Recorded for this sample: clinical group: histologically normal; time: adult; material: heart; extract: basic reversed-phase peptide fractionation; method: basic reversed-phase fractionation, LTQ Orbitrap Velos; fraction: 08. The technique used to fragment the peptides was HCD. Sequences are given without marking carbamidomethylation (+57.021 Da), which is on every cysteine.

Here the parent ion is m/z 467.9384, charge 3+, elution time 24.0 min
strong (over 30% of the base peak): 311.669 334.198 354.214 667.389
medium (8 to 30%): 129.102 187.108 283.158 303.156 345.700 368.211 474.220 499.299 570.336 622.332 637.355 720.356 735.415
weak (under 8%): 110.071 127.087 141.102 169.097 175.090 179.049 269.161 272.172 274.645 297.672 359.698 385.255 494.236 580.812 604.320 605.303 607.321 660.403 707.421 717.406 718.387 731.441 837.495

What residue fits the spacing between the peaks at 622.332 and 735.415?
The observed gap, 113.083, agrees with the residue mass of leucine or isoleucine (L/I), 113.084.

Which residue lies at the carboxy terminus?
Arginine [R].

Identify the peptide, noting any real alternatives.
1. KLEGHGLPANLPR (0.99)

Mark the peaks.
y6 = 667.389 | y6^2+ = 334.198 | b6^2+ = 311.669 | y5 = 570.336 | y4 = 499.299 | b7 = 735.415 | b6 = 622.332 | b5^2+ = 283.158 | b7^2+ = 368.211 | b6-17^2+ = 303.156 | y12^2+ = 637.355 | y8 = 837.495 | a7 = 707.421 | y2 = 272.172 | internal PA = 169.097 | internal PA-28 = 141.102 | b7-18 = 717.406 | b6-17 = 605.303 | b5-17^2+ = 274.645 | b6-18 = 604.320 | y3 = 385.255 | b7-17^2+ = 359.698 | imm. H = 110.071 | b7-17 = 718.387 | y11^2+ = 580.812

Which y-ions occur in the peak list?
y2, y3, y4, y5, y6, y8, y11 and y12.

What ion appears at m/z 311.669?
Identity of m/z 311.669: b6^2+ - the first 6 residues (KLEGHG), charge 2+.

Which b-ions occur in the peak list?
b5, b6 and b7.